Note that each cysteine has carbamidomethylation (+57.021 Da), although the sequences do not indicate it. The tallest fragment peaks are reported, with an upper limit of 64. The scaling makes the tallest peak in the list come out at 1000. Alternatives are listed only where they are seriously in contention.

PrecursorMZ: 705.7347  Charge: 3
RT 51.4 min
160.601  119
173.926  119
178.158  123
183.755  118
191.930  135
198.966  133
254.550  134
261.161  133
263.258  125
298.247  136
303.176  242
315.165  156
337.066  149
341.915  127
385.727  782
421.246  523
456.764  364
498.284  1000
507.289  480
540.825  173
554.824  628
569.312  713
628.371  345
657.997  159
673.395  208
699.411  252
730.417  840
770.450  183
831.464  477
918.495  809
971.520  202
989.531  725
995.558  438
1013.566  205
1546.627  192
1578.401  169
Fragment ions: 303.176 (y3); 315.165 (int. AAAT); 385.727 (b8^2); 421.246 (b9^2); 456.764 (b10^2); 498.284 (b11-H2O^2); 507.289 (b11^2); 554.824 (b12-H2O^2); 628.371 (b6); 673.395 (y7); 699.411 (b7); 730.417 (y8); 770.450 (b8); 831.464 (y9); 918.495 (y10); 971.520 (y11-H2O); 989.531 (y11); 995.558 (b11-H2O); 1013.566 (b11)
Likeliest peptide: RSTVALAAAATLASTGSAVIGAR
Confidence: 99%
PTMs: none | Chemical formula: C89H159N29O30 | Bond coverage: 12 of 22 | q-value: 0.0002 | Taxon: Mycolicibacterium smegmatis | Precursor neutral mass: 2114.182 Da | Order taken from the database: R1-L6, S17-I20, G21-R23

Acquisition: Sample origin: Mycolicibacterium smegmatis. FLAG pull-downs were used to find interaction partners of the essential transcription factor CarD and of ApeB in Mycobacterium smegmatis. Eluates from CarD-FLAG, ApeB-FLAG and untagged wild-type strains were analysed at exponential and stationary growth phase, one run each. Sample conditions: material: cells; genotype: CarD-FLAG; treatment: anhydrotetracycline induction; dose: 1 ng/mL anhydrotetracycline; time: stationary phase (24 h); medium: Middlebrook 7H9 with 0.2% glycerol and 0.05% Tween 80; extract: anti-FLAG immunoprecipitation eluate. enzyme=trypsin. These are HCD spectra acquired on Orbitrap Fusion Lumos.